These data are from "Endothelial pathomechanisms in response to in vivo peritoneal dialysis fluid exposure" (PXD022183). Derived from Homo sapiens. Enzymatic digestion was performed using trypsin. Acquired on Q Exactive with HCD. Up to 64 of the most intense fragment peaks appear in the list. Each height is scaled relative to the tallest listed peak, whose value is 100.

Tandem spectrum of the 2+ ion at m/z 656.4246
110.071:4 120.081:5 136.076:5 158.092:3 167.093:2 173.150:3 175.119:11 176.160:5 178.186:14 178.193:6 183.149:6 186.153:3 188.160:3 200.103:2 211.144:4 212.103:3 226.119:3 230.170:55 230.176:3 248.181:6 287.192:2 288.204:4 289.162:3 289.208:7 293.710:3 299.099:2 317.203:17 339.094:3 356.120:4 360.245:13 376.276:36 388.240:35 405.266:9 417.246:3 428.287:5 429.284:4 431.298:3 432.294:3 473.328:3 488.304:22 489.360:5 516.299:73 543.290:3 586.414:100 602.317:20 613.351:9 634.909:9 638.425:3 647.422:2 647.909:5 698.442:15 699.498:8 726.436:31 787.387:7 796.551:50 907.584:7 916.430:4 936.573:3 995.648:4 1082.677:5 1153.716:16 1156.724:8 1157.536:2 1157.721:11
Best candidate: (tmt)-SAQPLPLK(tmt)
P(correct): 99%
Mods: a TMT 6/10/11-plex tag on the N-terminus and a TMT 6/10/11-plex tag on K8 | Molecular formula: C55[13C]8H108N12[15N]2O15 | Matched intensity: 71% | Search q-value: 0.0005 | Protein's organism: Homo sapiens | Measured neutral mass: 1310.835 Da | Order not shown by the fragments: none
Fragment ions:
ion	m/z
y1	376.276
y2	489.360
y3	586.414
y4	699.498
y5	796.551
y7	995.648
b1	317.203
b2	388.240
b3	516.299
b4	613.351
b5	726.436
b7	936.573
y6-17	907.584
a1	289.208
a2	360.245
a3	488.304
a5	698.442
p-18^2	647.422
p-17^2	647.909
int PL-28	183.149
int AQ	200.103
int PL	211.144
int QP	226.119
cleaved tag	230.170